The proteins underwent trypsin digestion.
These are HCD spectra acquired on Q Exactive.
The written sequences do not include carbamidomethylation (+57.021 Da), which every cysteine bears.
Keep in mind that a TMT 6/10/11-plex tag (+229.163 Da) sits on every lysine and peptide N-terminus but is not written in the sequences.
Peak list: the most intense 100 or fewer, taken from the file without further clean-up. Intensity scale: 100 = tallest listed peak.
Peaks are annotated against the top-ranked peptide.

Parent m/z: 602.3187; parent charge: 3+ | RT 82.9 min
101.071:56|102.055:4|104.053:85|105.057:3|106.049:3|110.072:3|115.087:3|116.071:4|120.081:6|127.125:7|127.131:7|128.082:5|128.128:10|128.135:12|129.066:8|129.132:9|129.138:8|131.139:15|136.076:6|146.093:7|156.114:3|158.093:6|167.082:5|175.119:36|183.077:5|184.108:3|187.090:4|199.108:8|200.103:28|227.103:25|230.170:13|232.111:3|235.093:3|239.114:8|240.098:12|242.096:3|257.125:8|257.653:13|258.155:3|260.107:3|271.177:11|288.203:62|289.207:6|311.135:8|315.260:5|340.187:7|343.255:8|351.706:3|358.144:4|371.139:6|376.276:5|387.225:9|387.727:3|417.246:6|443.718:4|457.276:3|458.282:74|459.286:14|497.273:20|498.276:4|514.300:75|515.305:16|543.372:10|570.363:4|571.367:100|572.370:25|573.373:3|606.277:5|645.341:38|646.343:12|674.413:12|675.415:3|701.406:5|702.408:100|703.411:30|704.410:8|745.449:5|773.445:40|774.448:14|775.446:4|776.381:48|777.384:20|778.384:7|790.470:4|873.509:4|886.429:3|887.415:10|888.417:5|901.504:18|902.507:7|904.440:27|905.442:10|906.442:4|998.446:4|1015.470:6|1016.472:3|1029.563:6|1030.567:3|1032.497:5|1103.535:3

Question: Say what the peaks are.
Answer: 101.071 Imm-Q, 102.055 Imm-E, 104.053 Imm-M, 105.057 Imm-M isotope, 127.125 reporter, 127.131 reporter, 128.128 reporter, 128.135 reporter, 129.132 reporter, 129.138 reporter, 131.139 reporter, 158.093 y1-NH3, 175.119 y1, 199.108 internal PE-CO, 200.103 internal AQ, 227.103 internal PE, 230.170 whole tag, 232.111 internal QM-CO, 257.125 internal QQ, 257.653 y4 2+, 258.155 y4 2+ isotope, 260.107 internal QM, 271.177 y2-NH3, 288.203 y2, 289.207 y2 isotope, 315.260 a1, 340.187 internal PEI, 343.255 b1, 358.144 internal MPE, 417.246 y3, 443.718 y7-H2O 2+, 458.282 b2, 459.286 b2 isotope, 497.273 y4-NH3, 498.276 y4-NH3 isotope, 514.300 y4, 515.305 y4 isotope, 543.372 a3, 571.367 b3, 572.370 b3 isotope, 573.373 b3 2nd isotope, 645.341 y5, 646.343 y5 isotope, 674.413 a4, 675.415 a4 isotope, 702.408 b4, 703.411 b4 isotope, 704.410 b4 2nd isotope, 745.449 a5, 773.445 b5, 774.448 b5 isotope, 775.446 b5 2nd isotope, 776.381 y6, 777.384 y6 isotope, 778.384 y6 2nd isotope, 873.509 a6, 886.429 y7-H2O, 887.415 y7-NH3, 888.417 y7-NH3 isotope, 901.504 b6, 902.507 b6 isotope, 904.440 y7, 905.442 y7 isotope, 906.442 y7 2nd isotope, 1015.470 y8-NH3, 1016.472 y8-NH3 isotope, 1029.563 b7, 1030.567 b7 isotope, 1032.497 y8, 1103.535 y9

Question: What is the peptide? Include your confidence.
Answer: LDLMAQQMMPEIR
Probability correct: 0.99

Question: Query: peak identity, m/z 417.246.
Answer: m/z 417.246 is y3: the last 3 residues (EIR), charge 1+.

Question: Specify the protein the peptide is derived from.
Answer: ATPase H+ transporting V1 subunit E1b (atp6v1e1b, A0A669F2E2), residues 255 to 267.